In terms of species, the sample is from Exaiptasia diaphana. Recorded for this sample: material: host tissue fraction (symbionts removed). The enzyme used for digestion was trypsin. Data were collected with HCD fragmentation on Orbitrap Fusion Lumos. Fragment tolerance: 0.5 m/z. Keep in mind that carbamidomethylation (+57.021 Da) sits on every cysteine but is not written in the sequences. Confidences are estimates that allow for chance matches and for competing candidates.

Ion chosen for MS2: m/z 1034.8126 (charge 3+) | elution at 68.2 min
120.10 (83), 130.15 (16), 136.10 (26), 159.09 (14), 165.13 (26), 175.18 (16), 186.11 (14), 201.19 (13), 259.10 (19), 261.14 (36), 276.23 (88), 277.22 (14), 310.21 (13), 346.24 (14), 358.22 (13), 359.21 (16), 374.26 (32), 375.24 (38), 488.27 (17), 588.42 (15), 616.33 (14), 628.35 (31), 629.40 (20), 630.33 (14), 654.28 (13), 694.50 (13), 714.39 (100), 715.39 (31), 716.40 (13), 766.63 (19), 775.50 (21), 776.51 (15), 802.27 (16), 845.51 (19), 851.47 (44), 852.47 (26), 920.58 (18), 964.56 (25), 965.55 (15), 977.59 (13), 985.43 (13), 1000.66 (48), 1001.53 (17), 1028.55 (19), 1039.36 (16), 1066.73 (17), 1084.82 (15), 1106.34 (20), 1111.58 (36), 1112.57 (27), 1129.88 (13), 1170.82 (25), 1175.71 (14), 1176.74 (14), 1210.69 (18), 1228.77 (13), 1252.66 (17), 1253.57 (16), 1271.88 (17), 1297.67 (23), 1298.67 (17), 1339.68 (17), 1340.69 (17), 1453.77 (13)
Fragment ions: {"Imm-F": 120.10, "y1": 175.18, "b2-NH3": 259.10, "b2": 276.23, "b3-NH3": 358.22, "y3": 359.21, "b3": 375.24, "y4": 488.27, "y6": 714.39, "y6 isotope": 715.39, "y7": 851.47, "y7 isotope": 852.47, "y16++": 920.58, "y8": 964.56, "y8 isotope": 965.55, "y19++": 1084.82, "y9": 1111.58, "y9 isotope": 1112.57, "y21++": 1170.82, "y10": 1210.69, "y23++": 1271.88, "y11": 1297.67, "y11 isotope": 1298.67}
Call: FQVADSDGDNTLNADELSVFLHPEESPR (prob. 99%)
Modified residues: none; Calculated monoisotopic mass: 3101.4214 Da; Precursor error: -1.7 ppm; Cleavages seen: 15 of 27; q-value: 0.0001; Protein match: Reticulocalbin-3 (A0A913XEB8); Species: Exaiptasia diaphana